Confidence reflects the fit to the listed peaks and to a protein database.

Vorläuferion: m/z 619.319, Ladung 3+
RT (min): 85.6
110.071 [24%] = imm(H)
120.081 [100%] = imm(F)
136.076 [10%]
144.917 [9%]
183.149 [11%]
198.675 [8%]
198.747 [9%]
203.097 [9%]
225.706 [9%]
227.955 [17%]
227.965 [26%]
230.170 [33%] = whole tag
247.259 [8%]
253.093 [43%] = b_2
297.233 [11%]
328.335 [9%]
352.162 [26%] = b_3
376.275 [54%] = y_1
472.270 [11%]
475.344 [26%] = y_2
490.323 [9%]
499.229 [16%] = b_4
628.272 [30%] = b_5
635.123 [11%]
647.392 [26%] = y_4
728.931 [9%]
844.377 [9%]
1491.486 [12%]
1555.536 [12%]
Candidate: DHVFEIFSSFGDVK[+229.1629]
Est. probability: 99%
Formula: C84[13C]4H127N18[15N]O25
Theoretical neutral mass: 1854.9355 Da
Matched intensity: 64%
Backbone bonds with an ion: 7 of 13
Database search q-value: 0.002
Source protein: LD23870p (RnpS1, Q9VHC0)
Taxon: Drosophila melanogaster

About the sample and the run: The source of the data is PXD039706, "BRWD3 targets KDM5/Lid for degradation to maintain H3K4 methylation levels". The biological source of the sample is Drosophila melanogaster. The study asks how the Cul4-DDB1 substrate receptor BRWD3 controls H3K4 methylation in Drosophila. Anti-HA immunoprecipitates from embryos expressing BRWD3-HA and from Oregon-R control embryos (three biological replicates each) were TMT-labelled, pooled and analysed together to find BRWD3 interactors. Sample conditions: material: embryos; time: 18-24 h after egg laying; extract: anti-HA immunoprecipitation; mixed conditions: BRWD3-HA IP and Oregon-R control IP, 3 replicates each. Digestion protease: trypsin. Instrument and fragmentation method: Orbitrap Fusion, HCD.